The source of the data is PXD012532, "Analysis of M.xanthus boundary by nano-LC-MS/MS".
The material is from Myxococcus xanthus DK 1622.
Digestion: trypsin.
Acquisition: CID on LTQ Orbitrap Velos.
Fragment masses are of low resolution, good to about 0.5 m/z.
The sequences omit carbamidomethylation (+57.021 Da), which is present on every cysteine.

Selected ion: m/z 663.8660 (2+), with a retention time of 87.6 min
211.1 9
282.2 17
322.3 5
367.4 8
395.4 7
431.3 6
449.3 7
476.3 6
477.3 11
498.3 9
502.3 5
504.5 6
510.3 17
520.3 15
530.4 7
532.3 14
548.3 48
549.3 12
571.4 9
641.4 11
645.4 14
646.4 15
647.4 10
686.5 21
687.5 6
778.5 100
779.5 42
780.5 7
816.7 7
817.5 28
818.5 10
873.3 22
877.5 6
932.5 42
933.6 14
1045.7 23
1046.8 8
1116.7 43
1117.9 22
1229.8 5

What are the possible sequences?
{"PLALDMPLSELK": "99%"}

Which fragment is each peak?
211.1 [b2] | 282.2 [b3] | 367.4 [a4] | 395.4 [b4] | 476.3 [y4] | 510.3 [b5] | 571.4 [y5-H2O] | 641.4 [b6] | 686.5 [y6] | 687.5 [y6 M+1] | 817.5 [y7] | 818.5 [y7 M+1] | 932.5 [y8] | 933.6 [y8 M+1] | 1045.7 [y9] | 1046.8 [y9 M+1] | 1116.7 [y10] | 1117.9 [y10 M+1] | 1229.8 [y11]

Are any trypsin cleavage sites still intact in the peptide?
No.

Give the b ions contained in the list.
b2, b3, b4, b5 and b6.

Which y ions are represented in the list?
y4, y6, y7, y8, y9, y10 and y11.